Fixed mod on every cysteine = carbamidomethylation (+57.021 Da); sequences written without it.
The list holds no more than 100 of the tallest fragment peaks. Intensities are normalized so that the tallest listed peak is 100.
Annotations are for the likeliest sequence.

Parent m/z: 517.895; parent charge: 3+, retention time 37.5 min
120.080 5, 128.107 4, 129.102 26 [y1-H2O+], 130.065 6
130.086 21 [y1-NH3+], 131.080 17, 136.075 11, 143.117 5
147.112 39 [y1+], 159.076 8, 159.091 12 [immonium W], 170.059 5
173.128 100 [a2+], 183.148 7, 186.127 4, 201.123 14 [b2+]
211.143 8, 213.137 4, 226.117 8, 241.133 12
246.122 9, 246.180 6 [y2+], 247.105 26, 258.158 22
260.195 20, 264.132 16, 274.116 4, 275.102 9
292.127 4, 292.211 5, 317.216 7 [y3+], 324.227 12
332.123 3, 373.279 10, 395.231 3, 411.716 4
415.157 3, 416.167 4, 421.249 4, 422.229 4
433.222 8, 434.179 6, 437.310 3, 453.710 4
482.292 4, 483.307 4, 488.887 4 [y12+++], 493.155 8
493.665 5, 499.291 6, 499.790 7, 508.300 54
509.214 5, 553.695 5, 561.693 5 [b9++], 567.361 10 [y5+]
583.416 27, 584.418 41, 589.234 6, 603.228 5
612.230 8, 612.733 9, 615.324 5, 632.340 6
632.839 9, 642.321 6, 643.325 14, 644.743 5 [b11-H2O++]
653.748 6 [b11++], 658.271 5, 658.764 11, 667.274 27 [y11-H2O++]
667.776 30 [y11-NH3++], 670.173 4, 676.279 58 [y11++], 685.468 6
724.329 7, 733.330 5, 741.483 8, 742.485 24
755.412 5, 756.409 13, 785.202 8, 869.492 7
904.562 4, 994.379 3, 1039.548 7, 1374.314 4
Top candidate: SLSNDWEDHLAVK, carrying a calcium ion in place of two protons (+37.947 Da) at an undetermined site [probable, 90%]
Taxon: Caenorhabditis elegans
Measured neutral mass: 1550.663 Da

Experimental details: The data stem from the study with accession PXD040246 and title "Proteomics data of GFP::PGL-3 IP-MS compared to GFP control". Material from Caenorhabditis elegans was analysed. Recorded for this sample: material: embryos; treatment: heat stress (26 °C); extract: GFP-Trap immunoprecipitation. Protease: trypsin. Acquired on Orbitrap Exploris 480 with HCD.